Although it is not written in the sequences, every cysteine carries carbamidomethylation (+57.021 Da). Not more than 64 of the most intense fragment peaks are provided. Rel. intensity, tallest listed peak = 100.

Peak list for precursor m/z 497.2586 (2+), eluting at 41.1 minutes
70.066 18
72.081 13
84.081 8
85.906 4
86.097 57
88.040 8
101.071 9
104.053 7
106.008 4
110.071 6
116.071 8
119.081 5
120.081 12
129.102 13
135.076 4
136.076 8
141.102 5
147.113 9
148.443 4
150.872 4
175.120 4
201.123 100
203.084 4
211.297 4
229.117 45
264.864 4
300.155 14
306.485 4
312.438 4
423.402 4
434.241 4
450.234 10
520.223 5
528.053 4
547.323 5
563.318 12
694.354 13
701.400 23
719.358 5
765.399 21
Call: DLAMLGM[Oxidation]VK 65% or DLAM[Oxidation]LGMVK 30%
The fragments leave the site open.
Observed mass: 992.503 Da
Annotated peaks, taking the likeliest candidate: 147.113 -> y1, 450.234 -> y4, 563.318 -> y5, 694.354 -> y6, 765.399 -> y7, 229.117 -> b2, 300.155 -> b3, 129.102 -> y1-H2O, 701.400 -> y7-CH4SO, 88.040 -> a1, 201.123 -> a2, 203.084 -> AM internal, 72.081 -> imm. V, 84.081 -> imm. K-NH3, 86.097 -> imm. L/I, 104.053 -> imm. M

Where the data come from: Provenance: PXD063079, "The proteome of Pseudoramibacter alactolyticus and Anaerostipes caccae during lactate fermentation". The study's record names Anaerostipes caccae and Pseudoramibacter alactolyticus. Sample details: material: cells; time: mid-exponential phase. Digest: trypsin. Precursors were fragmented using HCD; instrument: Q Exactive.